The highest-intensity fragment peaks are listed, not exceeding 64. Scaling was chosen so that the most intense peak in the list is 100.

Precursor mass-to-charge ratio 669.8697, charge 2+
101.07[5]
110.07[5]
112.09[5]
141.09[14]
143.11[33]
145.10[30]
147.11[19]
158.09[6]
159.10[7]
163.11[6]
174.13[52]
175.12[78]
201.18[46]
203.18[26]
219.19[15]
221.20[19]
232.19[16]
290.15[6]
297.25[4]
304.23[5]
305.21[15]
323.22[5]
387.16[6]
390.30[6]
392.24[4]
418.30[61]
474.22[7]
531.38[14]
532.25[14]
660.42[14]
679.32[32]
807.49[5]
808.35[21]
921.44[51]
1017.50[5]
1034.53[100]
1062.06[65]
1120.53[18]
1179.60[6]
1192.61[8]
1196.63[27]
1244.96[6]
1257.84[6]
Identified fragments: 101.07 = immonium Q; 112.09 = immonium R-NH3; 158.09 = y(1)-NH3+; 175.12 = y(1)+; 290.15 = y(2)+; 305.21 = whole tag; 387.16 = y(3)-NH3+; 390.30 = a(1)+; 418.30 = b(1)+; 531.38 = b(2)+; 532.25 = y(4)+; 660.42 = b(3)+; 679.32 = y(5)+; 807.49 = b(4)+; 808.35 = y(6)+; 921.44 = y(7)+
Peptide: (itraq8)-LLEFQNDR (confidence 0.99)
Modifications: an iTRAQ 8-plex tag on the N-terminus
Elemental formula: C52[13C]7H95N16[15N]O18
Calculated mass: 1337.7246 Da
Matched intensity: 38%
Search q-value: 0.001
Observed mass: 1337.725 Da

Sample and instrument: Experimental condition: organism: Mus musculus; strain: C57BL/6; material: circulating small extracellular vesicles from blood; extract: ultracentrifugation-purified small extracellular vesicles, tryptic peptides; diet: control diet and high fat diet samples mixed (iTRAQ). The digestion used trypsin. Measured on Q Exactive.